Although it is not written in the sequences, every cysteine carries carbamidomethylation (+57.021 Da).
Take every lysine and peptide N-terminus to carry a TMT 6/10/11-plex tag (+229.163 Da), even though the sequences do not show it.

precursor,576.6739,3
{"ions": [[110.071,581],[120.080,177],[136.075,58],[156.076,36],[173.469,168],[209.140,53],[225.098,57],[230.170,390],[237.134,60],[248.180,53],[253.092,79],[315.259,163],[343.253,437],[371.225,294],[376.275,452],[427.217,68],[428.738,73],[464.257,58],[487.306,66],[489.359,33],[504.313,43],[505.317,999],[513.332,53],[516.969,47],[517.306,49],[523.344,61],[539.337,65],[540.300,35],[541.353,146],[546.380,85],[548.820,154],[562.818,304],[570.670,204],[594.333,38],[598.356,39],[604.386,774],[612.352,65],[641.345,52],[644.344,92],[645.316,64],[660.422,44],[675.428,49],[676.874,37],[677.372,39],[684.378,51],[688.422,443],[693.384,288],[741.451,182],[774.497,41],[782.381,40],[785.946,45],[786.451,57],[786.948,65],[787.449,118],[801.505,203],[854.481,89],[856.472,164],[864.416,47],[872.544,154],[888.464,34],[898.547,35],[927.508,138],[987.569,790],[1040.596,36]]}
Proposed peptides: {"IPTFLADHVEK": "firm, 99%"}
Precursor error: -1.4 ppm
Matched intensity: 82%
Bonds covered: 9 of 10
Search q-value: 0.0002
Taxon: Chaetomium thermophilum
Precursor neutral mass: 1727.000 Da
Peak labels:
  376.275 y(1)
  505.317 y(2)
  604.386 y(3)
  741.451 y(4)
  371.225 y(4)++
  856.472 y(5)
  428.738 y(5)++
  927.508 y(6)
  464.257 y(6)++
  1040.596 y(7)
  594.333 y(8)++
  693.384 y(10)++
  343.253 b(1)
  541.353 b(3)
  688.422 b(4)
  801.505 b(5)
  872.544 b(6)
  987.569 b(7)
  562.818 b(8)++
  612.352 b(9)++
  676.874 b(10)++
  487.306 y(2)-H2O
  684.378 y(10)-H2O++
  523.344 b(3)-H2O
  315.259 a(1)
  660.422 a(4)
  570.670 precursor-H2O+++
  209.140 int(HV-CO)
  225.098 int(DH-CO)
  237.134 int(HV)
  253.092 int(DH)
  110.071 imm. H
  120.080 imm. F
  230.170 whole tag
  677.372 b(10)++ isotope

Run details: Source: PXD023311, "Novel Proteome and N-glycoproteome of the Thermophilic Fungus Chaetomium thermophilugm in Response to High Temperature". Sample species: Thermochaetoides thermophila. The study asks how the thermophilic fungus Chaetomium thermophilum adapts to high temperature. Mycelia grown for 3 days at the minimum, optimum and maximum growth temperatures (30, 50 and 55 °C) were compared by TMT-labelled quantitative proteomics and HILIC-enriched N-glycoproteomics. Sample conditions: strain: CGMCC 3.17990; material: mycelium; medium: CCM medium; time: 3 days growth; temperature: 30, 50 and 55 °C mixed in one TMT set; fraction: 10. The digesting enzyme was trypsin. The instrument in this experiment was Q Exactive Plus; ions were fragmented by HCD.